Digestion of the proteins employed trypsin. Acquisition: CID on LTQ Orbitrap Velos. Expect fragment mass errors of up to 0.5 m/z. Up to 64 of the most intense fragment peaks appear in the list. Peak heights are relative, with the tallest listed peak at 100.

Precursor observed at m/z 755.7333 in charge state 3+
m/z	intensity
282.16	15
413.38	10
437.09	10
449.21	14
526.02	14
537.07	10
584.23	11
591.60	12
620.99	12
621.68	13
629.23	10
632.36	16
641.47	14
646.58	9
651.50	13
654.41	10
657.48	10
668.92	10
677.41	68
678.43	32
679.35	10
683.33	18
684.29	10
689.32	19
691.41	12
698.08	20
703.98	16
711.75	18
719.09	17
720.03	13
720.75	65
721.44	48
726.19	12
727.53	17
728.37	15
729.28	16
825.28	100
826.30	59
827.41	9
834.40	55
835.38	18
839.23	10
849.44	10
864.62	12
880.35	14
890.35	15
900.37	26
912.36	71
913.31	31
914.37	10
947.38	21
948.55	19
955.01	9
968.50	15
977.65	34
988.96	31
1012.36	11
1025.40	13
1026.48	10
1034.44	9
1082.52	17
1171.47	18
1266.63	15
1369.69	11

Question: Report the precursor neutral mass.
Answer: The m/z less the proton mass (1.00728), all multiplied by 3, is 2264.178 Da.

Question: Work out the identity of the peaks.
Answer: 584.23: y5, 825.28: y8, 413.38: y8++, 912.36: y9, 1025.40: y10, 1082.52: y11, 900.37: b9, 620.99: b13++, 677.41: b14++, 720.75: b15++, 955.01: b20++, 1012.36: b21++, 683.33: y14++ or b7-NH3, 826.30: y8 isotope, 913.31: y9 isotope, 1026.48: y10 isotope

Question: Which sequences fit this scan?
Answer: K[Label:13C(6)15N(2)]K[Label:13C(6)15N(2)]PGDASSLPDAGLSPGSQVDSK[Label:13C(6)15N(2)]
How sure: 0.99

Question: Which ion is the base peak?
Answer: Peak m/z 825.28 -> y8: the last 8 residues (PGSQVDSK), charge 1+.

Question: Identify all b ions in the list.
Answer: b9, b13, b14, b15, b20 and b21.

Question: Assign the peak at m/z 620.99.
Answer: The ion observed at m/z 620.99 is b13++. It represents the first 13 residues (KKPGDASSLPDAG), charge 2+.